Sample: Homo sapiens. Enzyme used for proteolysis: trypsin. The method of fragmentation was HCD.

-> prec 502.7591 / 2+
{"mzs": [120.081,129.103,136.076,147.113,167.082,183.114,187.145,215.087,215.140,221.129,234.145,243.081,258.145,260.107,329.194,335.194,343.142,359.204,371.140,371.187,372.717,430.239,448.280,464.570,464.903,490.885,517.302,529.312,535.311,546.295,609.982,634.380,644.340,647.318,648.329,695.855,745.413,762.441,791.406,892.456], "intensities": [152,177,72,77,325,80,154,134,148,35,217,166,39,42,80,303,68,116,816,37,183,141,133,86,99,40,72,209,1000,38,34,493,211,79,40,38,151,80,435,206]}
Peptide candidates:
1. [Gln->pyro-Glu]-QMQVSLTSK (0.99)
Modifications: cyclisation to pyroglutamate on the N-terminus
Elemental formula: C42H73N11O15S
Calculated mass: 1003.5008 Da
Mass error: +2.8 ppm
Share of listed intensity explained: 63%
Bonds covered: 7 of 8
Order not shown by the fragments: Q1-M2
Assigned peaks:
y1	147.113
y2	234.145
y3	335.194
y4	448.280
y5	535.311
y6	634.380
y7	762.441
b2	243.081
b3	371.140
y1-H2O	129.103
y5-H2O	517.302
y7-NH3	745.413
y7-H2O 2+	372.717
a2	215.087
a3	343.142
internal-LT-CO	187.145
internal-LT	215.140
internal-MQ	260.107